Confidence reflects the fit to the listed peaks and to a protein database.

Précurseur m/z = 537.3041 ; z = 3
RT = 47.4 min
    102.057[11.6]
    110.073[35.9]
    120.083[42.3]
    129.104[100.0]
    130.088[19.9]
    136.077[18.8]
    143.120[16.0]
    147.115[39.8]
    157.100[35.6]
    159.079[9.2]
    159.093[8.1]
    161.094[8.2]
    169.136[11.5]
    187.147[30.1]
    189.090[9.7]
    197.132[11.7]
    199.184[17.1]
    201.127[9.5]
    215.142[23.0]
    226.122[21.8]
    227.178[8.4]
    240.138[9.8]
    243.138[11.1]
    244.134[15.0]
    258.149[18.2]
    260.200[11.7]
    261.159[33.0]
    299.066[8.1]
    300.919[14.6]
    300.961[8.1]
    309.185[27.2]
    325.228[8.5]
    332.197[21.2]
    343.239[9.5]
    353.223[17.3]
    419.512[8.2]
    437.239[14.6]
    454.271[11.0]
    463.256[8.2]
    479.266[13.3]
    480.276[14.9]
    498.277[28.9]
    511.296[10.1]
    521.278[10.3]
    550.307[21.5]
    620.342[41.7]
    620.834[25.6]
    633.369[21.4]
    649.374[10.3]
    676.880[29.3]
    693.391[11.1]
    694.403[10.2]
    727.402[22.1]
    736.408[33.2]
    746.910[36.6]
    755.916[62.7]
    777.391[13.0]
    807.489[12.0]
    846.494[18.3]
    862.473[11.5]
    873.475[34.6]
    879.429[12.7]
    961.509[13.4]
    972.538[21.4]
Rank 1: VGTLN[-17.0265]GIVHSVAFANK [0.70]; anything else [0.30]
Neutral mass: 1608.890 Da
Annotation: 147.115 = y1 | 261.159 = y2 | 332.197 = y3 | 479.266 = y4 | 240.138 = y4++ | 550.307 = y5 | 649.374 = y6 | 736.408 = y7 | 873.475 = y8 | 437.239 = y8++ | 972.538 = y9 | 676.880 = y13++ | 727.402 = y14++ | 755.916 = y15++ | 157.100 = b2 | 258.149 = b3 | 130.088 = y1-NH3 | 244.134 = y2-NH3 | 746.910 = y15-H2O++ | 353.223 = b4-H2O | 620.342 = b7-H2O | 129.104 = a2 | 159.079 = internal-GT | 187.147 = internal-TL-CO | 197.132 = internal-TL-H2O | 215.142 = internal-TL | 110.073 = imm(H) | 120.083 = imm(F)

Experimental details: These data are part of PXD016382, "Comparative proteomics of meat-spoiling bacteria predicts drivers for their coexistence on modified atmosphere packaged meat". Experimental condition: material: bacterial cells; medium: meat simulation medium; time: exponential growth phase. The digest was prepared with trypsin. How were the spectra acquired? On Q Exactive HF-X, using HCD.